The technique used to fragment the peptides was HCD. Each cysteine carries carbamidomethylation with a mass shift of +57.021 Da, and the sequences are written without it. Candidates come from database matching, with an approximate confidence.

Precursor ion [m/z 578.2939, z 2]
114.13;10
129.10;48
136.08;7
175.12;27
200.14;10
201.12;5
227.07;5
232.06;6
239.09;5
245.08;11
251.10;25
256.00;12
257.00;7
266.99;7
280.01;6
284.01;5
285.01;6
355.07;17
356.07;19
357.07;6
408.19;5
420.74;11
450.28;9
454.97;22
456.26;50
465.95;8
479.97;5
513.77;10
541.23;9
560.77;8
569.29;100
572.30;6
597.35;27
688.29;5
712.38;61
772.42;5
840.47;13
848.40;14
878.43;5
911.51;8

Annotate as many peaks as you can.
175.12	y1 +R
450.28	y3 +FK
597.35	y4 +F
712.38	y5 +D
840.47	y6 +K
420.74	y6^2
911.51	y7 +A
456.26	y7^2
513.77	y8^2 +D
245.08	b2 +ED
227.07	b2-H2O
541.23	b5-H2O
688.29	b6-H2O
569.29	parent-H2O^2
200.14	int(AK)

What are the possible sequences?
EDAKDFFKR (very high, 99%)

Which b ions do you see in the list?
b2.

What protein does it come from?
Prefoldin subunit 5 (PFDN5, Q99471), residues 97 to 105.

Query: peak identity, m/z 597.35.
m/z 597.35 represents y4, namely the last 4 residues (FFKR), charge 1+.

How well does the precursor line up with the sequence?
The theoretical m/z is 578.2933, which gives an error of +1.1 ppm.